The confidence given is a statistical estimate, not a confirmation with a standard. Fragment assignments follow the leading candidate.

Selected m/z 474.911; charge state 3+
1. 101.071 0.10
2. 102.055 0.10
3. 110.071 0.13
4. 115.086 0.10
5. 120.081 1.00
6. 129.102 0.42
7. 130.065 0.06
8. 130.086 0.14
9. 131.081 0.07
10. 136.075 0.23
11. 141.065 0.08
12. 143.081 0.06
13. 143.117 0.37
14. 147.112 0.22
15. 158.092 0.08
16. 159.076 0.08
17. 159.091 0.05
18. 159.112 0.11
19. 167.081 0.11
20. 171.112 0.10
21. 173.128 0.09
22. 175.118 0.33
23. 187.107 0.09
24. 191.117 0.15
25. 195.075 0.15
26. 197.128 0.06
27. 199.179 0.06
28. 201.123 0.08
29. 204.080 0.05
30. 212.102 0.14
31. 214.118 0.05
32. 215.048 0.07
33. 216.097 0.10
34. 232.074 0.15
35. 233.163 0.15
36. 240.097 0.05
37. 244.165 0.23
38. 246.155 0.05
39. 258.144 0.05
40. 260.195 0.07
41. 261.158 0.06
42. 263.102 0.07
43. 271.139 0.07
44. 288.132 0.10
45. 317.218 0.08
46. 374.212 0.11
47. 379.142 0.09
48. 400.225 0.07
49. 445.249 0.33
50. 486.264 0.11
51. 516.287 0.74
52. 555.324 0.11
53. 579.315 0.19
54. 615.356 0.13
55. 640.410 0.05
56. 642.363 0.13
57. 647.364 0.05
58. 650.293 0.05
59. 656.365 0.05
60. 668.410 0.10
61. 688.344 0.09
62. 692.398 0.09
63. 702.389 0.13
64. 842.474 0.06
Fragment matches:
175.118 y1+ +R
246.155 y2+ +A
374.212 y3+ +Q
445.249 y4+ +A
516.287 y5+ +A
615.356 y6+ +V
702.389 y7+ +S
232.074 b2+ +AC(+57.02)
379.142 b3+ +F
650.293 b6+ +LSA
158.092 y1-NH3+
204.080 a2+
258.144 int(ASV)
271.139 int(AAQ)
101.071 imm(Q)
120.081 imm(F)
Candidate peptides:
* AC(+57.02)FLSAASVAAQAR, probability 99%
Molecular formula: C60H99N19O19S | Calculated monoisotopic mass: 1421.7085 Da | Matched intensity: 39% | Backbone bonds with an ion: 10 of 13 | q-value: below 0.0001 | Protein: Uncharacterized protein (PTTT1_LOCUS40719, A0A8J9SDX5) | Protein's organism: Phaeodactylum tricornutum | Stretches of unproven order: A1-C2, L4-A6

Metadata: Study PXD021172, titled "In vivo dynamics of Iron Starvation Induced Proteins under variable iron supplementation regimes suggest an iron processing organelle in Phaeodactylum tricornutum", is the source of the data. Sample origin: Phaeodactylum tricornutum. Sample conditions: material: cells. Digestion of the proteins employed trypsin. For these measurements the instrument was Q Exactive Plus.